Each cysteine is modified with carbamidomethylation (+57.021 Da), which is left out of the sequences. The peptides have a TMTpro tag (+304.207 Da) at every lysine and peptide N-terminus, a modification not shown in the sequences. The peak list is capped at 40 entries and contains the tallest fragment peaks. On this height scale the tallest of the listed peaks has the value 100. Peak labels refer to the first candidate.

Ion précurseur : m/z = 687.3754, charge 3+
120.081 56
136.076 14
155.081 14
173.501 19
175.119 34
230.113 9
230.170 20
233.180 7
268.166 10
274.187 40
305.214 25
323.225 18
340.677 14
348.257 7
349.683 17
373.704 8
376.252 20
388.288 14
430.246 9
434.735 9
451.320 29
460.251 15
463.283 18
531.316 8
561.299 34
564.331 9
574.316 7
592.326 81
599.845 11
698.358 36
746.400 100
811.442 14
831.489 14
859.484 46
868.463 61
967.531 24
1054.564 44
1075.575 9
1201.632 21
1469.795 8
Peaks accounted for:
- y(1) +R, 175.12
- y(2) +V, 274.19
- y(4) +GE, 460.25
- y(5) +T, 561.30
- y(6) +H, 698.36
- y(6)(2+), 349.68
- y(7) +L, 811.44
- y(8) +G, 868.46
- y(8)(2+), 434.74
- y(9) +V, 967.53
- y(10) +S, 1054.56
- y(11) +F, 1201.63
- b(1) +A, 376.25
- b(2) +S, 463.28
- b(3) +E, 592.33
- b(5) +PG, 746.40
- b(6) +L, 859.48
- y(6)-H2O(2+), 340.68
- b(3)-H2O, 574.32
- b(8)-H2O, 1075.58
- a(1), 348.26
- a(3), 564.33
- a(6), 831.49
- int(PG), 155.08
- int(PGL), 268.17
- imm. F, 120.08
- whole tag, 305.21
Matches:
1) ASEPGLFSVGLHTGEVR, very high
Modified residues: only the fixed ones
Theoretical neutral mass: 2059.1023 Da
Precursor error: +1.0 ppm
Backbone bonds with an ion: 14 of 16

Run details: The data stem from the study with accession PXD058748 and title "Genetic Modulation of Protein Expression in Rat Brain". The sample was sourced from Rattus norvegicus. Experimental condition: material: whole brain. Protein cleavage by trypsin. For these measurements the instrument was Orbitrap Fusion and fragmentation was done by HCD.